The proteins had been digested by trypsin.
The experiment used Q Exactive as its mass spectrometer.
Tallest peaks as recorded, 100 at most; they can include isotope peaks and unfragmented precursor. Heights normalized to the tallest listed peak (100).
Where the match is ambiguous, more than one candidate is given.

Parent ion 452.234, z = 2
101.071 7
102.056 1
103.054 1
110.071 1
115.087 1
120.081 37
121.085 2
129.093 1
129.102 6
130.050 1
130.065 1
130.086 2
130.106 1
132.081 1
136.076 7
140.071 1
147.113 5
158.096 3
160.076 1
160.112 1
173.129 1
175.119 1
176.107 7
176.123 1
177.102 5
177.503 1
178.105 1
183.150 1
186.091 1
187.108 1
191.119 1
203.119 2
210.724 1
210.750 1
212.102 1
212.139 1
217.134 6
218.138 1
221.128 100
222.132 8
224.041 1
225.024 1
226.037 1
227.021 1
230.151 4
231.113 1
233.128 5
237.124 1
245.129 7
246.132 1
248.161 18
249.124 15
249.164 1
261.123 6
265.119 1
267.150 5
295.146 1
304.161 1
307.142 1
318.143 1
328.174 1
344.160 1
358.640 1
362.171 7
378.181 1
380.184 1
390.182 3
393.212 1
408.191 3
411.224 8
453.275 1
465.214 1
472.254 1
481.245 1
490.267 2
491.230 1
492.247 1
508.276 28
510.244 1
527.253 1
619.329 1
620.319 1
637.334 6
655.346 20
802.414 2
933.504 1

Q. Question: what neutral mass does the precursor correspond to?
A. Neutral mass = 2 × (m/z − 1.00728) = 902.453 Da.

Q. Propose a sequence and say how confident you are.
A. TFFPYTK (near certain)

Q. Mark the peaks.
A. {"120.081": "imm. F", "121.085": "imm. F iso1", "129.102": "y1-H2O", "130.086": "y1-NH3", "136.076": "imm. Y", "147.113": "y1", "217.134": "internal FP-CO", "218.138": "internal FP-CO iso1", "221.128": "a2", "222.132": "a2 iso1", "230.151": "y2-H2O", "231.113": "b2-H2O", "233.128": "internal PY-CO", "237.124": "internal YT-CO", "245.129": "internal FP", "246.132": "internal FP iso1", "248.161": "y2", "249.124": "b2", "249.164": "y2 iso1", "261.123": "internal PY", "265.119": "internal YT", "267.150": "internal FF-CO", "295.146": "internal FF", "328.174": "y5++", "344.160": "internal PYT-H2O", "362.171": "internal PYT", "378.181": "b3-H2O", "393.212": "y3-H2O", "408.191": "internal FPY", "411.224": "y3", "490.267": "y4-H2O", "508.276": "y4", "637.334": "y5-H2O", "655.346": "y5", "802.414": "y6"}

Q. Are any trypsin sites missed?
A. Missed sites: 0.